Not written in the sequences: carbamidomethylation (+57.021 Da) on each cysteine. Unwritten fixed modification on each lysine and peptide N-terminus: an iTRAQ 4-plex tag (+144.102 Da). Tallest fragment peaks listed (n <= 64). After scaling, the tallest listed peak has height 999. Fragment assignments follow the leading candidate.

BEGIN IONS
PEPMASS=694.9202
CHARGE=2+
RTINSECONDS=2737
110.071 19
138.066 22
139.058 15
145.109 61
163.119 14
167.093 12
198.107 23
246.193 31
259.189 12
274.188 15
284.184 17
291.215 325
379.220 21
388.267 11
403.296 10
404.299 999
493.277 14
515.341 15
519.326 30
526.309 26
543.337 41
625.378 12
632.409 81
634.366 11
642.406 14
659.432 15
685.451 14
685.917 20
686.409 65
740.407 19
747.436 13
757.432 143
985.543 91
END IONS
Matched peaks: y1 at 291.215, y2 at 404.299, y3 at 519.326, y4 at 632.409, y5 at 747.436, b3 at 543.337, b4 at 642.406, b5 at 757.432, b5++ at 379.220, b7 at 985.543, b7++ at 493.277, y1-NH3 at 274.188, b3-NH3 at 526.309, b4-NH3 at 625.378, b5-NH3 at 740.407, a3 at 515.341, p-H2O++ at 685.917, p-NH3++ at 686.409, whole tag at 145.109
Peptide matches:
#1 RLEVDIDIK [0.99]
Theoretical neutral mass: 1387.8278 Da
Precursor error: -1.4 ppm
Share of listed intensity explained: 90%
Observed mass: 1387.826 Da

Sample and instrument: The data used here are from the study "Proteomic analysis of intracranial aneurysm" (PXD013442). Sample organism: Homo sapiens. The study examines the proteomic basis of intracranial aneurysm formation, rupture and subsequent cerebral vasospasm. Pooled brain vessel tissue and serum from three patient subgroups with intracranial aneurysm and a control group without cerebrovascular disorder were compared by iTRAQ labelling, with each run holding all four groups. Conditions of this sample: material: brain vessel tissue; groups in itraq mix: control and three intracranial aneurysm subgroups (pooled). Protein cleavage by trypsin. Mass spectrometer: LTQ Orbitrap. Fragmentation method: HCD.